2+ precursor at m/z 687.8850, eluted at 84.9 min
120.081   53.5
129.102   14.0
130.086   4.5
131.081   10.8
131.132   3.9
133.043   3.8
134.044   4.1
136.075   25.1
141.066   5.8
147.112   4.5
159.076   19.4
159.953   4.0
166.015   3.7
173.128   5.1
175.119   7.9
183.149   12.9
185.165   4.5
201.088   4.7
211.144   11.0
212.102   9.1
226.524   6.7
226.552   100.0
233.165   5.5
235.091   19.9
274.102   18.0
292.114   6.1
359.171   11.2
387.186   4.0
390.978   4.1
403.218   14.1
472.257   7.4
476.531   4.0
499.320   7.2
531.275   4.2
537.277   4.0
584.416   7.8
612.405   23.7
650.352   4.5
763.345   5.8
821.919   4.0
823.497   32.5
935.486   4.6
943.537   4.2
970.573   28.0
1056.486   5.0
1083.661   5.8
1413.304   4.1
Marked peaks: 120.081 [imm(F)], 823.497 [b8+], 970.573 [b9+], 612.405 [b6+], 235.091 [y2+], 274.102 [y3-H2O+], 359.171 [internal PNF], 472.257 [internal LPNF], 499.320 [b5+], 292.114 [y3+], 1083.661 [b10+], 134.044 [y1+], 387.186 [y4-H2O+]
Match: KGTVLLPNFIGTD, probability 0.99
Modified residues: none
Formula: C63H103N15O19
Error: -0.0 ppm
Explained intensity: 40%
Cleavages seen: 7 of 12
Protein's organism: Fervidobacterium changbaicum
Neutral mass: 1373.755 Da

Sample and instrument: The sample originates from Fervidobacterium changbaicum. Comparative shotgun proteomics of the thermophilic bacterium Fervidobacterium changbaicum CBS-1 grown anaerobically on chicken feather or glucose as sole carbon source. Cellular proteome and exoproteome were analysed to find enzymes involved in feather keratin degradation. Conditions of this sample: strain: CBS-1; genome: CP026721. The protease used was trypsin. These spectra were measured on Orbitrap Exploris 480.